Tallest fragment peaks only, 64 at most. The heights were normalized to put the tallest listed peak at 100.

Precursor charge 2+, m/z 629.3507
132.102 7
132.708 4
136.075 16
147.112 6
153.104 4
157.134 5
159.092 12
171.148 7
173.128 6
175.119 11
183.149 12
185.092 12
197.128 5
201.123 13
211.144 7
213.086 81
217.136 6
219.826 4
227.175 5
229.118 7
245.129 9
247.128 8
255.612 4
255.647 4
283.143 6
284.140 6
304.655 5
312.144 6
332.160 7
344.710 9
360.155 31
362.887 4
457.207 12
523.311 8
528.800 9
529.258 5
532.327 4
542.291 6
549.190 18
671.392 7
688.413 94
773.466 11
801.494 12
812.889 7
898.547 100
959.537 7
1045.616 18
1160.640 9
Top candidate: PDFPIPGVLFR (prob. 0.99)
Modifications: none; Theoretical neutral mass: 1256.6917 Da; Mass error: -3.9 ppm; Matched intensity: 67%; Cleavages seen: 6 of 10; Neutral mass: 1256.687 Da; Cleavage: one end was not made by the enzyme; Residues whose order the peaks leave open: P6-F10
Peak annotations:
| m/z | ion |
|---|---|
| 175.12 | y1 |
| 183.15 | PI-CO internal |
| 185.09 | a2 |
| 211.14 | PI internal |
| 213.09 | b2 |
| 245.13 | FP internal |
| 332.16 | a3 |
| 344.71 | y6^2 |
| 360.16 | b3 |
| 457.21 | b4 |
| 523.31 | y9^2 |
| 671.39 | y6-NH3 |
| 688.41 | y6 |
| 801.49 | y7 |
| 898.55 | y8 |
| 1045.62 | y9 |
| 1160.64 | y10 |

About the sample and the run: The sample was taken from Cricetulus griseus. Digested with trypsin. Tandem mass spectra were obtained on Orbitrap Eclipse by means of HCD fragmentation.